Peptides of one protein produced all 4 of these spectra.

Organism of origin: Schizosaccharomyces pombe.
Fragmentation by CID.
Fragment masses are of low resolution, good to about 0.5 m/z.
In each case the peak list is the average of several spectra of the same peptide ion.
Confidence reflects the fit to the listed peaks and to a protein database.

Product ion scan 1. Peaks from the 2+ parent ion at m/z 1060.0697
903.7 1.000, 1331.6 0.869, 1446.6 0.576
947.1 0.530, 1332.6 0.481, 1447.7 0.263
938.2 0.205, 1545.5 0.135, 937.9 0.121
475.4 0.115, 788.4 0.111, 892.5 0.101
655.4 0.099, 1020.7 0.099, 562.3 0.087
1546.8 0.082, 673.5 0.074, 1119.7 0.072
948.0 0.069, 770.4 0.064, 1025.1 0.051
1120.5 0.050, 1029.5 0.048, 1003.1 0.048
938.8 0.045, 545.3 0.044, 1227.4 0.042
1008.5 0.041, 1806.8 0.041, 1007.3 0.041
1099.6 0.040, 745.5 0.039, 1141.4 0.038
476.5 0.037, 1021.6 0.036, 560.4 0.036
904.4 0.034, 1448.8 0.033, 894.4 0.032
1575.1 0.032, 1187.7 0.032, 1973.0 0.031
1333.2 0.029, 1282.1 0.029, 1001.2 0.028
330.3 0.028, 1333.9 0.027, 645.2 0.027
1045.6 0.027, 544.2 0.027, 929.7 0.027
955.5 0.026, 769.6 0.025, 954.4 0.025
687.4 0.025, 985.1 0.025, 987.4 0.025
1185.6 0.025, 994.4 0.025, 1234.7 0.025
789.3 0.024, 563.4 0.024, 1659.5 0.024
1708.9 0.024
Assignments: 545.3 y(5); 745.5 y(7) +TV; 892.5 y(8) +F; 1020.7 y(9) +Q; 1119.7 y(10) +V; 560.4 y(10)²⁺; 1234.7 y(11) +D; 1331.6 y(12) +P; 1446.6 y(13) +D; 1545.5 y(14) +V; 1708.9 y(15) +Y; 903.7 y(16)²⁺ +P; 947.1 y(17)²⁺ +S; 673.5 b(6); 788.4 b(7) +D; 1099.6 b(10) +PDV; 1973.0 b(18); 938.2 y(17)-H2O²⁺; 655.4 b(6)-H2O; 770.4 b(7)-H2O; 1546.8 a(14); 789.3 b(7) iso1; 1021.6 y(9) iso1; 1120.5 y(10) iso1; 1332.6 y(12) iso1; 1447.7 y(13) iso1
Top hit: LLSPYVDPDVQFTVADVIK (0.99)

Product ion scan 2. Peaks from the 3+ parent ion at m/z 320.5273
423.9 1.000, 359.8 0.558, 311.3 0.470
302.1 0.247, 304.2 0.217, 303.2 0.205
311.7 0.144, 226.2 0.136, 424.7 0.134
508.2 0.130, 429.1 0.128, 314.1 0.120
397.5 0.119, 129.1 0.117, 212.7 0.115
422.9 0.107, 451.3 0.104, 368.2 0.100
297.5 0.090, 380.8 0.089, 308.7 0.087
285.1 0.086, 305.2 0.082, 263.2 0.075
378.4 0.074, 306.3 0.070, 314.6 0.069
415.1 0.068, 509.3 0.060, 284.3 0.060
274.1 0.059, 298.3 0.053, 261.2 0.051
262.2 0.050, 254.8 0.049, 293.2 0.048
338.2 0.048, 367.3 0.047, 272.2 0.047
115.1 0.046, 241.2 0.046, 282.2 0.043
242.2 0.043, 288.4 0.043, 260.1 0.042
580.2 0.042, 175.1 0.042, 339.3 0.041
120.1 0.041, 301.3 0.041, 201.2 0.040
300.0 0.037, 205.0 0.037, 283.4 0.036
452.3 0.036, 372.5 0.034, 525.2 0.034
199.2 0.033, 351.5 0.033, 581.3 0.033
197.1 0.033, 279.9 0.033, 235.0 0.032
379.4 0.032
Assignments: 175.1 y(1) +R; 304.2 y(2) +E; 451.3 y(3) +F; 508.2 y(4) +G; 359.8 y(6)²⁺ +PL; 423.9 y(7)²⁺ +K; 311.3 a(3) or y(5)²⁺; 120.1 Imm-F
Top hit: IKPLGFER (0.99)

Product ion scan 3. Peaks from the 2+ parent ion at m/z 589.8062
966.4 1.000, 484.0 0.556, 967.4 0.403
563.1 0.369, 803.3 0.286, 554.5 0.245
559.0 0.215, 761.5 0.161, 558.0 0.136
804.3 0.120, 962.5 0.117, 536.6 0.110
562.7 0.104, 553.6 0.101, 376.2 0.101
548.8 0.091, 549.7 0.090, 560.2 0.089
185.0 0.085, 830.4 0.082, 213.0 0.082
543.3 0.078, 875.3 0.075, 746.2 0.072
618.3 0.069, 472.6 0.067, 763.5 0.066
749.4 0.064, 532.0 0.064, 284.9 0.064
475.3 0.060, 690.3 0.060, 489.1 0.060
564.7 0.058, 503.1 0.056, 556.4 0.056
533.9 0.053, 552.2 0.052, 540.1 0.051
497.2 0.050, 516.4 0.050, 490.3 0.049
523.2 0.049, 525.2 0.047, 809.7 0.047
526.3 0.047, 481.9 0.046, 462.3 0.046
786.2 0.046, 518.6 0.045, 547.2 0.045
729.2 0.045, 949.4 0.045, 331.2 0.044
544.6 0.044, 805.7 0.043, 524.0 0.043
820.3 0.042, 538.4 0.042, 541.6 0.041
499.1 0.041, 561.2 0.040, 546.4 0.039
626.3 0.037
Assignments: 489.1 y(4); 618.3 y(5) +E; 746.2 y(6) +Q; 966.4 y(8) +YG; 484.0 y(8)²⁺; 213.0 b(2) +IV; 690.3 b(6); 729.2 y(6)-NH3; 949.4 y(8)-NH3; 543.3 b(5)-H2O; 185.0 a(2); 376.2 b(3) or y(3); 803.3 y(7) or b(7); 967.4 y(8) iso1
Top hit: IVYGQELNDK (0.99)

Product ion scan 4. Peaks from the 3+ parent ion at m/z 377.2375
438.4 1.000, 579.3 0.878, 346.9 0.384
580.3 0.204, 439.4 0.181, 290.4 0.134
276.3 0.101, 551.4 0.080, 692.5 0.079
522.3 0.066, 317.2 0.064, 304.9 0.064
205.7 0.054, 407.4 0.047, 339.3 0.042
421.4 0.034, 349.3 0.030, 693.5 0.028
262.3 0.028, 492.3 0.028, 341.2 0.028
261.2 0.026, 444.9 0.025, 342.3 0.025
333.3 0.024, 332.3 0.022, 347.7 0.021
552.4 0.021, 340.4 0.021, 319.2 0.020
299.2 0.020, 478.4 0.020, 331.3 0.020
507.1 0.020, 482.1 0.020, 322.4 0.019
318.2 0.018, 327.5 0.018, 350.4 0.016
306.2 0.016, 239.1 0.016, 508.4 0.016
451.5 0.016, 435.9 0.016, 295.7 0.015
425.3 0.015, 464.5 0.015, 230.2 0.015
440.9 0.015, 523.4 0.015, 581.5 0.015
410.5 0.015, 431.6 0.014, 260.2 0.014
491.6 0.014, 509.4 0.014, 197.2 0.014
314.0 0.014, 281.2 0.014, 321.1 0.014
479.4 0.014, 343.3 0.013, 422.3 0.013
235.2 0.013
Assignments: 407.4 y(3) +FLK; 522.3 y(4) +D; 579.3 y(5) +G; 290.4 y(5)²⁺; 692.5 y(6) +I; 346.9 y(6)²⁺; 444.9 y(8)²⁺ +PV; 339.3 b(3) +KLP; 438.4 b(4) +V; 551.4 b(5) +I; 276.3 b(5)²⁺; 304.9 b(6)²⁺ +G; 421.4 b(4)-NH3; 422.3 b(4)-NH3 iso1; 439.4 b(4) iso1; 523.4 y(4) iso1; 552.4 b(5) iso1; 580.3 y(5) iso1; 693.5 y(6) iso1
Top hit: KLPVIGDFLK (0.99)

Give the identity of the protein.
Extragenic suppressor of kinetochore protein 1 (ekc1, O74511).

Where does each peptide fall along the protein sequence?
LLSPYVDPDVQFTVADVIK (210-228), IKPLGFER (353-360), KLPVIGDFLK (508-517), IVYGQELNDK (580-589).

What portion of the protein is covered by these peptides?
Out of 838 residues, 47; that is 6%.